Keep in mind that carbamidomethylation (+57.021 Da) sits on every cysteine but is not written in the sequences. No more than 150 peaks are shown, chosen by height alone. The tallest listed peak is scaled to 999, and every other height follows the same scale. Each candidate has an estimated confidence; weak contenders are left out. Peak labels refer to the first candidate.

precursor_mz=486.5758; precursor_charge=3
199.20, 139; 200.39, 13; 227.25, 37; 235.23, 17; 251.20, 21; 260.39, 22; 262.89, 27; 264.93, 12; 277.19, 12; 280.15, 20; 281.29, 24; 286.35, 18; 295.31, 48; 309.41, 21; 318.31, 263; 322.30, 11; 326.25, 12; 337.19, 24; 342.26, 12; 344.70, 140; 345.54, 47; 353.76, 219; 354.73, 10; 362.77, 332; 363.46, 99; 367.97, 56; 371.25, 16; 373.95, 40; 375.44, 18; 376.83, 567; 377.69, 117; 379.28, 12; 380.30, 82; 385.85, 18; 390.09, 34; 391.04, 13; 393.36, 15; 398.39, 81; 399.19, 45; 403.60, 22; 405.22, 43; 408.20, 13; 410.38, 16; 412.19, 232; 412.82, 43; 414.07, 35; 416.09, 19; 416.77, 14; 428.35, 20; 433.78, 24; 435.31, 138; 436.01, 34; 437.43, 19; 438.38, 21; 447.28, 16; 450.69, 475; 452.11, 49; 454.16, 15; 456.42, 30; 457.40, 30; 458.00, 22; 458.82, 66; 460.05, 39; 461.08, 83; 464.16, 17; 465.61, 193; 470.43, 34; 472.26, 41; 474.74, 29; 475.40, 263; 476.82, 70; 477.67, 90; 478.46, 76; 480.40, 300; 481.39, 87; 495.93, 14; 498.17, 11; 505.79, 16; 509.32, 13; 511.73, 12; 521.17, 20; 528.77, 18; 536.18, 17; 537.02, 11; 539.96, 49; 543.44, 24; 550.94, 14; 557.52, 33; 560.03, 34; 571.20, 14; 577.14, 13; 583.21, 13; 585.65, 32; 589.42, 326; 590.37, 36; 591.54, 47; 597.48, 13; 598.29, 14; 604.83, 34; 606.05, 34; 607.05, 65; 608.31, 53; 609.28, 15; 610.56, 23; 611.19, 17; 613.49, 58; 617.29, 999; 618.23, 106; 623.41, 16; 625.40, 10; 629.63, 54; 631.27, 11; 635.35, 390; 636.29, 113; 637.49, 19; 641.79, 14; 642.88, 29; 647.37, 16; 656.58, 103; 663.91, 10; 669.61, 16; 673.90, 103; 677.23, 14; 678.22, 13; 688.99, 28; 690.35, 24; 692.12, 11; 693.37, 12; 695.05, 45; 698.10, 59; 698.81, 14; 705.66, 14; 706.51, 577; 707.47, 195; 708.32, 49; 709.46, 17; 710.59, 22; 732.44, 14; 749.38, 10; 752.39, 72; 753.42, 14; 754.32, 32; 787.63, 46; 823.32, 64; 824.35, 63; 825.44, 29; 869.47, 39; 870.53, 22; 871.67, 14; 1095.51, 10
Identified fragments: y2 +IK 260.39, y4 +TN 475.40, y5 +C 635.35, y5++ 318.31, y6 +A 706.51, y6++ 353.76, y7 +Y 869.47, y7++ 435.31, b5 589.42, b6 +Y 752.39, b6++ 376.83, b7++ +A 412.19, b11++ 656.58, y6-H2O++ 344.70, b5 M+1 590.37, y5 M+1 636.29, y6 M+1 707.47, b6 M+1 753.42, y7 M+1 870.53
Plausible peptides:
1. AKEM(+15.99)LYACTNIK (99%)
Modified residues: oxidation on M4 | Chemical formula: C62H104N16O20S2 | Monoisotopic mass: 1456.7054 Da | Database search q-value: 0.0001

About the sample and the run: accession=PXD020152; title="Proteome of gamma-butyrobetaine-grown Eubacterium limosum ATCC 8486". The sample analysed here came from Eubacterium limosum. Experimental condition: strain: ATCC 8486; genome: CP019962.1; material: cells; treatment: gamma-butyrobetaine as growth substrate; dose: 50 mM; medium: defined anaerobic low salt medium. Protease used: trypsin. The peptides were measured on Orbitrap Fusion. The fragment scans are low resolution (about ±0.5 m/z).